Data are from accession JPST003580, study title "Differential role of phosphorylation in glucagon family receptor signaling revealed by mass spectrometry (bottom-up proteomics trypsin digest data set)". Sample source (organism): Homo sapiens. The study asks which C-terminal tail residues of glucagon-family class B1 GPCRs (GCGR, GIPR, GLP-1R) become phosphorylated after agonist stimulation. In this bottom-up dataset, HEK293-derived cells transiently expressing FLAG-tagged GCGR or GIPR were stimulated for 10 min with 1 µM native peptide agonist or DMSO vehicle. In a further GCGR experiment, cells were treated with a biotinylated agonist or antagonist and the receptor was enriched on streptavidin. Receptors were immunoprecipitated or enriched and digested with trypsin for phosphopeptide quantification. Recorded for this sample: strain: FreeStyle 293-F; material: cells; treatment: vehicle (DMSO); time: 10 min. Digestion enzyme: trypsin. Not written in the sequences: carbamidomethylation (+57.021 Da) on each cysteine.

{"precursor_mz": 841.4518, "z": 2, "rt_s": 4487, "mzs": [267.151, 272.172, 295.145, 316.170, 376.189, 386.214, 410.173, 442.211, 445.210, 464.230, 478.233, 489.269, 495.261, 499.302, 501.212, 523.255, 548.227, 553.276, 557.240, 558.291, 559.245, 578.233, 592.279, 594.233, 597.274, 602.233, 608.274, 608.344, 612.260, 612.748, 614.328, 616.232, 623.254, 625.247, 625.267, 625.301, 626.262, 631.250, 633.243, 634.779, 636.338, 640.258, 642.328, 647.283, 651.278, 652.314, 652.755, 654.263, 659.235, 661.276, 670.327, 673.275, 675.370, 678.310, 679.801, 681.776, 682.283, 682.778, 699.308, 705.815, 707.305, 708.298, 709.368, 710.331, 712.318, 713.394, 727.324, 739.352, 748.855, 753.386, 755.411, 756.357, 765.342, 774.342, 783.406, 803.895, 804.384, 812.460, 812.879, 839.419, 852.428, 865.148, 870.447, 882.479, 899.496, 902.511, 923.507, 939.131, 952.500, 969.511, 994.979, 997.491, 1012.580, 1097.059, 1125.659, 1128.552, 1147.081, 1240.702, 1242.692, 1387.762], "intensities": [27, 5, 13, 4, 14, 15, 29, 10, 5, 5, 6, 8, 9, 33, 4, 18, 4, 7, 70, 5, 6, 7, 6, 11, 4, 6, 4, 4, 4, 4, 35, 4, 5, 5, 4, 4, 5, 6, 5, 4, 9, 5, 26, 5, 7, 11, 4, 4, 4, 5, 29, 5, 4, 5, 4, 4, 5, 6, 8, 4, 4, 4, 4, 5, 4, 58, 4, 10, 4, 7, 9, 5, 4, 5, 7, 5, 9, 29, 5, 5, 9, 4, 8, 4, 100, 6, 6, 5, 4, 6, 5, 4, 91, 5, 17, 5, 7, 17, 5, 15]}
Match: FFFDILSVVDLNPR (secure)
Modifications: none
Error: +0.9 ppm
Intensity explained: 66%
Cleavages seen: 11 of 13
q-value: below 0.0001
Source protein: Exportin-T (XPOT, O43592)
Protein's organism: Homo sapiens
Fragment ions:
267.151 → a2
272.172 → y2
295.145 → b2
376.189 → internal FDI
386.214 → y3
410.173 → internal FFD
442.211 → b3
489.269 → internal FDIL
499.302 → y4
523.255 → internal FFDI
557.240 → b4
614.328 → y5
642.328 → a5
652.314 → b5-H2O
670.327 → b5
713.394 → y6
755.411 → a6
783.406 → b6
812.460 → y7
852.428 → b7-H2O
870.447 → b7
882.479 → y8-NH3
899.496 → y8
969.511 → b8
1012.580 → y9
1125.659 → y10
1240.702 → y11
1387.762 → y12